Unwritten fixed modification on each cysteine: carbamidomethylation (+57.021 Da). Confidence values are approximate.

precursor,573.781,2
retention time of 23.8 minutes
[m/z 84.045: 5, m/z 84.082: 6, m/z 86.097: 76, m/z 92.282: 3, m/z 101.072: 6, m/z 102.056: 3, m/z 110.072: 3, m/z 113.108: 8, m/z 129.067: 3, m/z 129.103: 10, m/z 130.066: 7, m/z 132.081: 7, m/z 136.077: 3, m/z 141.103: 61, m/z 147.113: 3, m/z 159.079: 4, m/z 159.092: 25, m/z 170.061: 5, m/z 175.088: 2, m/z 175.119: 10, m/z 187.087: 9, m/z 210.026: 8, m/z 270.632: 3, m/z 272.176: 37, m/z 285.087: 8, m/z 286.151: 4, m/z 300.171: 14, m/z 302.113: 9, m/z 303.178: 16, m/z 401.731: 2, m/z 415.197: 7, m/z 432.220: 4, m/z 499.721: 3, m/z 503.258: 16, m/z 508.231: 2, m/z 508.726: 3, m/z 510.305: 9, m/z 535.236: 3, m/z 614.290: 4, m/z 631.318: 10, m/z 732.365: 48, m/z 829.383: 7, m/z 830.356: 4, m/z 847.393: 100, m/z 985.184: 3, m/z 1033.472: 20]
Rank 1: IWDTQAEQR (secure)
Formula: C49H75N15O17
Share of listed intensity explained: 71%
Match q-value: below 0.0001
Precursor neutral mass: 1145.547 Da
Stretches of unproven order: none
Ions assigned:
mz,ion
84.045,immonium E-H2O
86.097,immonium L/I
101.072,immonium Q
102.056,immonium E
159.092,immonium W
175.119,y1
272.176,a2
286.151,y2-NH3
300.171,b2
302.113,internal-WD
303.178,y2
415.197,b3
432.220,y3
503.258,y4
508.231,y8-H2O^2+
508.726,y8-NH3^2+
614.290,y5-NH3
631.318,y5
732.365,y6
829.383,y7-H2O
847.393,y7
1033.472,y8

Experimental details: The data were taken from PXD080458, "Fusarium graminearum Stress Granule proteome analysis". The sample was obtained from Fusarium graminearum. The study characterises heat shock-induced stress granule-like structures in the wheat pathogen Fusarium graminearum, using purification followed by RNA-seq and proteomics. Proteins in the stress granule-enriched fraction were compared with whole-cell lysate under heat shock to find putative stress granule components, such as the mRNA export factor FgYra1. Sample details: extract: stress granule-enriched fraction. Enzyme: trypsin. Instrument for these spectra: Q Exactive.